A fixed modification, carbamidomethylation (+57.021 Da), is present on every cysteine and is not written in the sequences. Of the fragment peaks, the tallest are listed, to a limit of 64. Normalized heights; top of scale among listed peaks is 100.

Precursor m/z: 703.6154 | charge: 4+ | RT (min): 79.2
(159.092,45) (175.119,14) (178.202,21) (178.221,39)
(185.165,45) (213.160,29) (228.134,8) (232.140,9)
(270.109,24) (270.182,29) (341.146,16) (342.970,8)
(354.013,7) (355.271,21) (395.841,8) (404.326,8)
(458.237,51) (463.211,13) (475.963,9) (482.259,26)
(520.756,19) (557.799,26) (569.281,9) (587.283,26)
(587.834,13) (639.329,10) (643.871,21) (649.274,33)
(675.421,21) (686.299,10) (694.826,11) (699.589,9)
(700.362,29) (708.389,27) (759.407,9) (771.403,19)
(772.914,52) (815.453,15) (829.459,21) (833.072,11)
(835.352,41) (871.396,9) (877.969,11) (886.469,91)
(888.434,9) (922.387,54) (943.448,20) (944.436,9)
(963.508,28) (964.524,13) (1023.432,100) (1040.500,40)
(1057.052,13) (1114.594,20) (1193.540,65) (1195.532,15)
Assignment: VIRREHGDPLIEELNPGDALEPEGR (prob. 99%)
Calculated monoisotopic mass: 2810.4311 Da
Share of listed intensity explained: 46%
Cleavages seen: 14 of 24
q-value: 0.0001
Neutral mass: 2810.432 Da
Fragment annotation:
175.119,y1
185.165,a2
213.160,b2
228.134,int LN
232.140,y2
270.109,int GDP
341.146,int PGDA
458.237,y4
482.259,b8(2+)
520.756,y10(2+)
587.283,y5
643.871,b11(2+)
700.362,y6
708.389,b12(2+)
771.403,y7
772.914,b13(2+)
829.459,b14(2+)
877.969,b15-17(2+)
886.469,b15(2+)
943.448,y9
963.508,b8
1040.500,y10
Apparently also in the isolation window: LVGITSWGEGCAR/2 at m/z 703.35, with b3 270.182, y4 463.211, y6 649.274, y7 835.352, y8 922.387, y9 1023.432, y11 1193.540

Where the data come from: The analysed material came from Macaca mulatta. Sample details: material: depleted plasma; health: cortical injury of primary motor cortex; time: 14 days after injury (before second infusion). Proteins were cut into peptides with trypsin. Spectra were acquired by HCD fragmentation; the instrument was Orbitrap Fusion Lumos.